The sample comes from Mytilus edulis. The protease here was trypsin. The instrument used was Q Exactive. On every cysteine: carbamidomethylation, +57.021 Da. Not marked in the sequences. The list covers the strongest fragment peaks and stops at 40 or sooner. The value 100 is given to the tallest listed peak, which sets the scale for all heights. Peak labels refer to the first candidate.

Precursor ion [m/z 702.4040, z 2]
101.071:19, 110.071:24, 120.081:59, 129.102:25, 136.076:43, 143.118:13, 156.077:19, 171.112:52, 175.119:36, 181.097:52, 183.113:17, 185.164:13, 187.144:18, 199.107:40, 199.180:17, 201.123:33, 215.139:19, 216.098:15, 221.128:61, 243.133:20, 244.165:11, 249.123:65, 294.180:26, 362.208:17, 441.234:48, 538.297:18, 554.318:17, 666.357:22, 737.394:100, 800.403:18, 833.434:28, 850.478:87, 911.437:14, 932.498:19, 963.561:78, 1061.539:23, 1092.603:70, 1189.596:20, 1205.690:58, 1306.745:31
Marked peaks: y1 175.119 | y4 538.297 | y5 666.357 | y6 737.394 | y7 850.478 | y8 963.561 | y9 1092.603 | y10 1205.690 | y11 1306.745 | b2 199.107 | b4 441.234 | b5 554.318 | b2-H2O 181.097 | b3-H2O 294.180 | a2 171.112 | internal SL-H2O 183.113 | internal TL-CO 187.144 | internal SL 201.123 | internal TL 215.139 | internal QS 216.098 | internal LE 243.133 | Imm-Q 101.071 | Imm-Y 136.076
Candidates:
  PTLELIAQSLYR	0.90
Modified residues: none | Chemical formula: C64H106N16O19 | Error: +8.1 ppm | Protein match: Vitellogenin (MEDL_8662, A0A8S3QDI8) | Protein's organism: Mytilus edulis | Neutral mass: 1402.793 Da